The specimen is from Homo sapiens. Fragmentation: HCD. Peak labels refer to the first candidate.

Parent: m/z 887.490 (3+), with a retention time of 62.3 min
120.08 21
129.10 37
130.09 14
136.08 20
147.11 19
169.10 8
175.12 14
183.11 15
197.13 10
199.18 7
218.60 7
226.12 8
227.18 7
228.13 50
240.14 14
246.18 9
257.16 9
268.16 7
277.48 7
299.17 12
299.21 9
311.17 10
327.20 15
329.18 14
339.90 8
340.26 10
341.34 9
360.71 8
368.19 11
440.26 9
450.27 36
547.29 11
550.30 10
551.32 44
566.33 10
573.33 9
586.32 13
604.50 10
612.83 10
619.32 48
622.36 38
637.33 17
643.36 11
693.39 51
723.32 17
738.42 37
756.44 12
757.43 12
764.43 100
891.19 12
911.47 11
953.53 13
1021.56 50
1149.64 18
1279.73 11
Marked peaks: immonium F (120.08); y1-H2O (129.10); y1-NH3 (130.09); y1 (147.11); y3++ (197.13); b3 (228.13); y2 (246.18); internal QK (257.16); internal VAQ (299.17); a4 (299.21); b4 (327.20); internal GVTA (329.18); y4 (450.27); y5 (551.32); b7-H2O (566.33); y6 (622.36); y7 (693.39); b9-H2O (738.42); y8 (764.43); y11 (1021.56); y13 (1149.64)
Best candidate: GAVVTGVTAVAQKTVEGAGSIAAATGFVK, very likely
Calculated mass: 2659.4545 Da
Intensity explained: 60%
Bonds covered: 12 of 28
Protein match: Alpha-synuclein (SNCA, P37840)
Species: Homo sapiens
Neutral mass: 2659.448 Da
Stretches of unproven order: G1-V3, T5-E16, G17-A18, G19-I21